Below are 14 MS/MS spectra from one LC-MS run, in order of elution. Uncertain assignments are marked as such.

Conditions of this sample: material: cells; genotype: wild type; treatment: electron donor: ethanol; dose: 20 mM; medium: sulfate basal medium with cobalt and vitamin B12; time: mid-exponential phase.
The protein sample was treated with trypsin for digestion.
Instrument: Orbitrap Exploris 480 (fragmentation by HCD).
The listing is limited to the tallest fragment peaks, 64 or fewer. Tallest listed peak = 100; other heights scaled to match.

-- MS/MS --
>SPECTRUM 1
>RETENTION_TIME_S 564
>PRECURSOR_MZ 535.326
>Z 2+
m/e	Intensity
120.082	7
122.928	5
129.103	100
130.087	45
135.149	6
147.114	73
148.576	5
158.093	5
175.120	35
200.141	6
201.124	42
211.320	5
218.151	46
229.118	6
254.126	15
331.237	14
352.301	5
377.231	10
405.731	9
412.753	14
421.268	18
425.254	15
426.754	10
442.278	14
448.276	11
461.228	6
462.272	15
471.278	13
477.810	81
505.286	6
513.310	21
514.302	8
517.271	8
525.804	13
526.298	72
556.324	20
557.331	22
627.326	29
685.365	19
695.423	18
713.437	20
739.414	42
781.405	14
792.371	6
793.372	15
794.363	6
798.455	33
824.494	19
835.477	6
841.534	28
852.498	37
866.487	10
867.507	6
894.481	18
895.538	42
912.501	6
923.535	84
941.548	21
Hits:
  DLKRPELAK (99%)
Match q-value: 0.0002
Peak identities:
129.103,y1-18
923.535,b8
477.810,y8^2+
147.114,y1
218.151,y2
130.087,y1-17
201.124,a2
739.414,b6
895.538,a8
852.498,b7
841.534,y7
557.331,y5
513.310,b4
713.437,y6
824.494,y7-17
695.423,y6-18
421.268,y7^2+
462.272,b8^2+
412.753,y7-17^2+
331.237,y3
426.754,b7^2+
229.118,b2
200.141,y2-18
835.477,b7-17
Looks chimeric with: NRIENPGLR, 2+, precursor 534.80. Ions: y1 175.120, y4 442.278, y5 556.324, b5 627.326, y6 685.365, b7 781.405, y7 798.455, b8 894.481

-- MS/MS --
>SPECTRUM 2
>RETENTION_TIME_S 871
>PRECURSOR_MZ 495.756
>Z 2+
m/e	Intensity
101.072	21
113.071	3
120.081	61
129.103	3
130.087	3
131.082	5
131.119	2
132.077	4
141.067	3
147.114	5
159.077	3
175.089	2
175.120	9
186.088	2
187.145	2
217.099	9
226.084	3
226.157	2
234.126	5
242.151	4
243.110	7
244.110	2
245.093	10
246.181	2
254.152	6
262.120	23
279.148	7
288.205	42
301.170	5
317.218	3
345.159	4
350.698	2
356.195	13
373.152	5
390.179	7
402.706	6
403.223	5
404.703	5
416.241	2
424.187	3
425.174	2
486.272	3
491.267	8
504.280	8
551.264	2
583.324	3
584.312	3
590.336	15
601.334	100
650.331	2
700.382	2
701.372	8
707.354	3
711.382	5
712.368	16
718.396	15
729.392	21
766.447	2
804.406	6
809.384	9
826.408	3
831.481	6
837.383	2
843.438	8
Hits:
  FNQPTDLR (99%)
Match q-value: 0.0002
Peak identities:
601.334,y5
120.081,imm F
288.205,y2
262.120,b2
101.072,imm Q
729.392,y6
712.368,y6-17
356.195,y6-18^2+
245.093,b2-17
175.120,y1
504.280,y4
843.438,y7
390.179,b3
243.110,int. NQ
234.126,a2
373.152,b3-17
711.382,y6-18
301.170,y5^2+
826.408,y7-17
584.312,y5-17
583.324,y5-18
486.272,y4-18
244.110,b2-18

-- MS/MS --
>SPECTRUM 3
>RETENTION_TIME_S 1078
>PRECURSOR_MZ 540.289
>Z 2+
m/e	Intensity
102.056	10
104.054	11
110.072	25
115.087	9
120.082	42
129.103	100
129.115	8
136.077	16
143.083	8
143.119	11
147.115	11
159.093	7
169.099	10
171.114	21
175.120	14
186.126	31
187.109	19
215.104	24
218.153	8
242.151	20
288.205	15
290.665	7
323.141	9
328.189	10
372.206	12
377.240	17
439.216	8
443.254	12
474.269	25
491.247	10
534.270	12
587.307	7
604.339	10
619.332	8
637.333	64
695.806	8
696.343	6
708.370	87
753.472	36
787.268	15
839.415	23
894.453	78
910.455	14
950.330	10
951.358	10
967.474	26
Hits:
  GKWAYGELR (99%)
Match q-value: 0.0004
Peak identities:
708.370,y6
894.453,y7
637.333,y5
186.126,b2
474.269,y4
136.077,imm Y
288.205,y2
175.120,y1
372.206,b3
169.099,b2-17
102.056,imm E
129.115,imm R
619.332,y5-18
439.216,y7-17^2+
159.093,imm W
Looks chimeric with: LGAMAYTTPR, 2+, precursor 540.78. Ions: b2 171.114, b3 242.151, y7 839.415, y8 910.455, y9 967.474

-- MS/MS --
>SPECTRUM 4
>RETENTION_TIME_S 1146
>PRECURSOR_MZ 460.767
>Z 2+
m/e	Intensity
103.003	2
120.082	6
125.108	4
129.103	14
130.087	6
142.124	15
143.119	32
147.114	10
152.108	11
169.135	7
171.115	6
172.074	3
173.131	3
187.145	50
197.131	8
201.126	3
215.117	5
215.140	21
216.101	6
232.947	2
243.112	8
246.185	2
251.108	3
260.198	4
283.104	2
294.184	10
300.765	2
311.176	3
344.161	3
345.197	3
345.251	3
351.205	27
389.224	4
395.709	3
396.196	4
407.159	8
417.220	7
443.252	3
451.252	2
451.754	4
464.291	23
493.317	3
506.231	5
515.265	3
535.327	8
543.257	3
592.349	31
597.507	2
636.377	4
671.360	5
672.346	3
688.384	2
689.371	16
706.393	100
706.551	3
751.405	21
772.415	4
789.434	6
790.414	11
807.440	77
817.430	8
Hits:
  LTNGALGFK (99%)
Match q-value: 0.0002
Peak identities:
706.393,y7
807.440,y8
187.145,a2
143.119,int. LG-28
592.349,y6
351.205,y3
464.291,y4
215.140,b2
689.371,y7-17
129.103,y1-18
790.414,y8-17
147.114,y1
294.184,y2
197.131,b2-18
243.112,int. NGA
535.327,y5
171.115,int. LG
130.087,y1-17
789.434,y8-18
120.082,imm F
216.101,int. TN
389.224,int. ALGF
395.709,y8-17^2+
311.176,b3-18
172.074,int. NG
344.161,int. TNGA

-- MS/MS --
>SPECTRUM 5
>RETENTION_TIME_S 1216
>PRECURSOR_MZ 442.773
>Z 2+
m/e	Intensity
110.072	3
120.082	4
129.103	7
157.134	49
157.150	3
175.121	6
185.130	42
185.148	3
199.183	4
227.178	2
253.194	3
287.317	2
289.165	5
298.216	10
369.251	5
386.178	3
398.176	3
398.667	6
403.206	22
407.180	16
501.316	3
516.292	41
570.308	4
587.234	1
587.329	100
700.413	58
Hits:
  ALIALNGGR (99%)
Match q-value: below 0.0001
Peak identities:
587.329,y6
700.413,y7
157.134,a2
185.130,b2
516.292,y5
403.206,y4
298.216,b3
175.121,y1
289.165,y3
369.251,b4
199.183,int. LI-28
570.308,y6-17
386.178,y4-17
227.178,int. LI

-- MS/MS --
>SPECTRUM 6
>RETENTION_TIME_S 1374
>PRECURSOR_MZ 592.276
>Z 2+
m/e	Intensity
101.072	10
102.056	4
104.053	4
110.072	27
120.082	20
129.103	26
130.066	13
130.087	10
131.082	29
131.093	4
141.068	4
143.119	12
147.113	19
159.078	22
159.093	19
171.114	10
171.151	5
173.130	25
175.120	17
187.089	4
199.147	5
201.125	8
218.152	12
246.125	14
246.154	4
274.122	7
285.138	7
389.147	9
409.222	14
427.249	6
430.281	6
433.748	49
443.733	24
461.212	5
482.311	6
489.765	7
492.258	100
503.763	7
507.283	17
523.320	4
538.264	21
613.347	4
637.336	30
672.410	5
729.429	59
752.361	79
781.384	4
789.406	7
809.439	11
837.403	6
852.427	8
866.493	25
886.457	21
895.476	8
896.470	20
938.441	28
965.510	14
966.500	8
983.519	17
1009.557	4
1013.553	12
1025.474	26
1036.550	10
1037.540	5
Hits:
  SASWDVEYAR (99%)
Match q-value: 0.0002
Peak identities:
752.361,y6
637.336,y5
131.082,a2
938.441,y7
1025.474,y8
159.078,b2
538.264,y4
159.093,imm W
175.120,y1
409.222,y3
389.147,int. SWD
461.212,y7-17^2+
141.068,b2-18
102.056,imm E
246.154,y2

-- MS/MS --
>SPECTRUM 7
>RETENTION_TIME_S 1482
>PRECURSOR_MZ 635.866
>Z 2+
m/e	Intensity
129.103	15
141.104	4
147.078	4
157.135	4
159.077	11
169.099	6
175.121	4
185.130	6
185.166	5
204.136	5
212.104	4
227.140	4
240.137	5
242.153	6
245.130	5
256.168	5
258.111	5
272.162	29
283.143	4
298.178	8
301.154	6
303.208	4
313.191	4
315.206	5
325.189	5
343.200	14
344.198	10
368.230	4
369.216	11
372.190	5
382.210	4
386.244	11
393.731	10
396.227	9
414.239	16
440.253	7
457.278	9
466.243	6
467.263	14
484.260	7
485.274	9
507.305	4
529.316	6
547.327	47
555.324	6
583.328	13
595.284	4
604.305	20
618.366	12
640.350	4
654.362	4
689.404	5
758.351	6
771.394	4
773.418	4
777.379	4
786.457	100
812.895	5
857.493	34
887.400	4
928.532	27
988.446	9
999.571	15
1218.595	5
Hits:
  TGLAAAPAAPFVGK (99%)
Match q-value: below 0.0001
Peak identities:
786.457,y8
547.327,y5
857.493,y9
272.162,b3
928.532,y10
414.239,b5
129.103,y1-18
999.571,y11
343.200,b4
467.263,b6-18
583.328,int. PAAPFV
618.366,y6
159.077,b2
386.244,a5
344.198,int. PFV
393.731,y8^2+
457.278,a6
396.227,b5-18
485.274,b6
484.260,int. PAAPF
242.153,int. GLA
169.099,int. AP
185.130,int. LA
325.189,b4-18
245.130,int. PF
689.404,y7
256.168,int. LAA
204.136,y2
315.206,a4
240.137,int. AAP
313.191,int. GLAA
303.208,y3
141.104,int. AP-28
157.135,int. LA-28

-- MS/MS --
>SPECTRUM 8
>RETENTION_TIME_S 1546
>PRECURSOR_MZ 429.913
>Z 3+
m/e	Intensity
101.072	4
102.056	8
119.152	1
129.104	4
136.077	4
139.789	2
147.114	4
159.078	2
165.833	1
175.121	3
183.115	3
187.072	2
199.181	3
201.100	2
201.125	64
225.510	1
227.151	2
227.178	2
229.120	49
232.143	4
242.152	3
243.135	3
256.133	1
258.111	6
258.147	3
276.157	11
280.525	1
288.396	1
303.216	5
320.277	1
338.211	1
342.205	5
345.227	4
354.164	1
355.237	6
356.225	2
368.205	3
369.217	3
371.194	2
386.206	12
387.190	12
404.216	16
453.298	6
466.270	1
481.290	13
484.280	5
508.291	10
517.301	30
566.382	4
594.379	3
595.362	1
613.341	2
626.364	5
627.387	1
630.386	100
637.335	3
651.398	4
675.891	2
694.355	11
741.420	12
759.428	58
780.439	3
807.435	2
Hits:
  RPGGILGEYIGR (99%)
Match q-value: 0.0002
Peak identities:
481.290,b5
694.355,y6
508.291,y4
102.056,imm E
453.298,a5
136.077,imm Y
232.143,y2
345.227,y3
566.382,a6
651.398,b7
368.205,b4
780.439,b8
637.335,y5
594.379,b6
175.121,y1
807.435,y7

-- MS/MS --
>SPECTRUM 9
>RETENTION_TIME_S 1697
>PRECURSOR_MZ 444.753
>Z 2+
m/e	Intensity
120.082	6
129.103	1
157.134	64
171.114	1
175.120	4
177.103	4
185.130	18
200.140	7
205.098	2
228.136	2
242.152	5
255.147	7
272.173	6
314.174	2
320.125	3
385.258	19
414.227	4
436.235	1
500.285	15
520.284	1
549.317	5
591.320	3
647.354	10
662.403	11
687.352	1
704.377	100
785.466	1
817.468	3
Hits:
  ALGFDLPR (99%)
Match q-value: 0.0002
Peak identities:
704.377,y6
157.134,a2
385.258,y3
185.130,b2
500.285,y4
647.354,y5
255.147,y2-17
272.173,y2
120.082,imm F
242.152,b3
175.120,y1
177.103,int. GF-28
320.125,int. GFD
817.468,y7
205.098,int. GF
436.235,precursor-17^2+
171.114,int. LG
687.352,y6-17

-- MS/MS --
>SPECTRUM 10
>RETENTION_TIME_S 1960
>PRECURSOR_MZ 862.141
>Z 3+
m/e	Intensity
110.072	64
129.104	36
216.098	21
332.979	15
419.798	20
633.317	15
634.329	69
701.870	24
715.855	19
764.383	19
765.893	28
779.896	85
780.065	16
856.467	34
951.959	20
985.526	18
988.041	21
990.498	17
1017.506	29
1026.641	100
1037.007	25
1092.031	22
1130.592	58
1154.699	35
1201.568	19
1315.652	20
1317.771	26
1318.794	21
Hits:
  EGLARDEFVLHYQPILDLATKR (60%)
  anything else (40%)
Peak identities:
1026.641,y9
779.896,b13^2+
634.329,b11^2+
110.072,imm H
1130.592,b10
1154.699,y10
856.467,precursor-17^3+
1017.506,b9
1317.771,y11
715.855,b12^2+
990.498,b17-17^2+

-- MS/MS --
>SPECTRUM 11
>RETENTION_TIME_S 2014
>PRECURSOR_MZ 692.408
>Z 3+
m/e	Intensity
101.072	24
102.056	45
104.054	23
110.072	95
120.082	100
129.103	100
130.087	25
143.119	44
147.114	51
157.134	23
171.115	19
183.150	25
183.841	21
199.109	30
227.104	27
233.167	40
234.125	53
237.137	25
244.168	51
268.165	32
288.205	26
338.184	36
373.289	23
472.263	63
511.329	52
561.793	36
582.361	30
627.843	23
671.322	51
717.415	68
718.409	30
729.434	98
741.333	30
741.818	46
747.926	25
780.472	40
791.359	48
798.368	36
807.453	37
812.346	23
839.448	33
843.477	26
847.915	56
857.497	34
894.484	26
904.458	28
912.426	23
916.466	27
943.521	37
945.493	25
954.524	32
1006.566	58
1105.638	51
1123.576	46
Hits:
  KEIGPIAAPEVIQFAPGLPK (90%)
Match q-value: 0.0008
Peak identities:
129.103,y1-18
120.082,imm F
729.434,y7
1006.566,b10
511.329,y5
244.168,y2
1105.638,b11
147.114,y1
102.056,imm E
780.472,b8
857.497,y8
582.361,y6
130.087,y1-17
101.072,imm Q

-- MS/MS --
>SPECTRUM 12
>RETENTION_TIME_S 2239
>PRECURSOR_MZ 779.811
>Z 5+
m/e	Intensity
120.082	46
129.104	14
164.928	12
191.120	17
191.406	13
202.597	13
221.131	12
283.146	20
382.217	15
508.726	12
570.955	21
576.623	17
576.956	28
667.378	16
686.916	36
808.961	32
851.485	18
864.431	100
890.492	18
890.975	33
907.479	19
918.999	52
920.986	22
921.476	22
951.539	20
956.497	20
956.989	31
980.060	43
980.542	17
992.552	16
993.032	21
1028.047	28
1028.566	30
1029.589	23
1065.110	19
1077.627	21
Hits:
  NGVHDALKDHLIENNGIAFGYEDPVVAAKVLVDYAK (60%)
  anything else (40%)
Peak identities:
864.431,b16^2+
918.999,y17^2+
120.082,imm F
686.916,y13^2+
808.961,y15^2+
576.956,b16^3+ 13C
1028.047,y19^2+
920.986,b17^2+
1077.627,y10
956.497,b18^2+
890.492,y16^2+
576.623,b16^3+
129.104,y1-18

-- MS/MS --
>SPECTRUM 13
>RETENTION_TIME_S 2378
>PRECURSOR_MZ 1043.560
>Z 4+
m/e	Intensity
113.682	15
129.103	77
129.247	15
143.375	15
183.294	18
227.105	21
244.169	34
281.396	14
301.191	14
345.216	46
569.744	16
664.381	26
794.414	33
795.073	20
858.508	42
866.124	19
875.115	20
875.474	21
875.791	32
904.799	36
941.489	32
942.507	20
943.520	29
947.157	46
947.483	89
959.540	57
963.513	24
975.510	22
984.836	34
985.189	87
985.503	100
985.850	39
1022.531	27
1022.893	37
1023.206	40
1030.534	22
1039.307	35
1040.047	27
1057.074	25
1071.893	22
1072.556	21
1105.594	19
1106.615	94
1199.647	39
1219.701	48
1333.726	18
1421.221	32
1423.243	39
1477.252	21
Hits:
  FPIRTTPEGSIKPFEGKPEPGDLESELLFTETALVTPK (90%)
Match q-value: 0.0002
Peak identities:
1106.615,y10
947.483,b26^3+ 13C
129.103,y1-18
959.540,y9
1219.701,y11
345.216,y3
947.157,b26^3+
858.508,y8
1199.647,b11
1039.307,precursor-17^4+
244.169,y2
984.836,b27^3+
794.414,b22^3+
943.520,b17^2+
1022.531,b28^3+
664.381,b12^2+
1030.534,y19^2+
875.115,b24^3+
942.507,b8

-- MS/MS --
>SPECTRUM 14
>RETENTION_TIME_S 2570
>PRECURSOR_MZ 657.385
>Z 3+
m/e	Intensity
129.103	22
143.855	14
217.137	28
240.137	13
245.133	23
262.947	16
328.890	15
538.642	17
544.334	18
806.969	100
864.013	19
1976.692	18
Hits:
  IMIPLAEDGRLLGVFVAR (60%)
  anything else (40%)
Peak identities:
806.969,y15^2+
217.137,a2
245.133,b2
544.334,y10^2+